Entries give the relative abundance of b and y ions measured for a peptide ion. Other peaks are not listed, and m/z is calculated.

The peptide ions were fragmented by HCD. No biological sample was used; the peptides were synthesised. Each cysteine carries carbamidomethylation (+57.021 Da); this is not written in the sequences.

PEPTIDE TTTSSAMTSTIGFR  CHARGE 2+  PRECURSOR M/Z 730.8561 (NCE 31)
175.12|100 = y1
203.10|64 = b2
379.21|15 = y3
391.18|11 = b4
492.25|2 = y9++
492.29|13 = y4
593.34|13 = y5
680.37|46 = y6
781.42|44 = y7
912.46|38 = y8
969.42|3 = b10
983.50|42 = y9
1070.53|33 = y10
1082.50|1 = b11
1139.52|4 = b12
1157.56|49 = y11
1258.61|37 = y12

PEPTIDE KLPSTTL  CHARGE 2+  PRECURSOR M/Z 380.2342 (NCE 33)
132.10|100 = y1
233.15|46 = y2
242.19|20 = b2
339.24|6 = b3
426.27|7 = b4
518.28|7 = y5
527.32|5 = b5
628.37|4 = b6

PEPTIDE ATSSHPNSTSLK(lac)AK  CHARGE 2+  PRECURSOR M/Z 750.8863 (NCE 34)
147.11|12 = y1
173.09|3 = b2
218.15|14 = y2
418.27|17 = y3
484.22|26 = b5
509.28|4 = y9++
531.35|5 = y4
577.81|12 = y10++
618.38|4 = y5
621.33|4 = y11++
664.84|7 = y12++
715.37|5 = y13++
806.46|4 = y7
920.50|8 = y8
970.42|5 = b10
1017.56|100 = y9
1083.51|8 = b11
1154.62|4 = y10
1283.62|13 = b12
1354.66|6 = b13

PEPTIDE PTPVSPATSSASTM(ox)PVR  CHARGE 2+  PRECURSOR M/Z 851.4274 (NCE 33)
175.12|55 = y1
199.11|28 = b2
395.23|16 = b4
482.26|21 = b5
610.80|36 = y12++
752.38|41 = y15++
951.46|29 = y9
1052.50|22 = y10
1220.59|100 = y12
1307.63|67 = y13
1503.75|18 = y15

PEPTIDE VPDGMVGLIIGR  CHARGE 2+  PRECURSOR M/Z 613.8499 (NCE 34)
175.12|32 = y1
197.13|14 = b2
232.14|10 = y2
312.16|8 = b3
345.22|9 = y3
369.18|6 = b4
458.31|16 = y4
500.22|17 = b5
564.32|74 = y11++
571.39|11 = y5
628.41|90 = y6
727.48|60 = y7
858.52|16 = y8
915.54|59 = y9
1030.57|100 = y10
1127.62|19 = y11